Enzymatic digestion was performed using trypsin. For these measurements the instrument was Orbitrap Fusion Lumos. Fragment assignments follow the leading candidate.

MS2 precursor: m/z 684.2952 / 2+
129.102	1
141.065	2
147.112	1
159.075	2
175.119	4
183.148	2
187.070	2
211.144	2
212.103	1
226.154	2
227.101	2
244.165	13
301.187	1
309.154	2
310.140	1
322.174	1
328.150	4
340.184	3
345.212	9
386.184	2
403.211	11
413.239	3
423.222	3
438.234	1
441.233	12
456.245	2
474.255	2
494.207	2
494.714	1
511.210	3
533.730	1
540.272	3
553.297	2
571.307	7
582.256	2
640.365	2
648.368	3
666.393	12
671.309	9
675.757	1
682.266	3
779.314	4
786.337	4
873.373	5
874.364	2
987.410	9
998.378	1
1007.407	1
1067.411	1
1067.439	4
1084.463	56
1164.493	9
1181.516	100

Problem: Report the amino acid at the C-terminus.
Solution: R (arginine).

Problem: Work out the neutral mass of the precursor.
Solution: The neutral mass is 1366.576 Da, from (m/z − 1.00728) × 2.

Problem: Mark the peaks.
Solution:
mz,ion
1181.516,y10
1084.463,y9
403.211,y3
987.410,y8
1164.493,y10-17
671.309,y5
873.373,y7
175.119,y1
1067.439,y9-17
786.337,y6
540.272,y4
511.210,internal PPNSD
494.207,y8^2
159.075,a2
582.256,b6
309.154,internal PPN
227.101,internal EP
187.070,b2
386.184,y3-17
212.103,internal PN
533.730,y9-18^2

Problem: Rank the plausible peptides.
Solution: GEPPNSDMHPMR (0.99)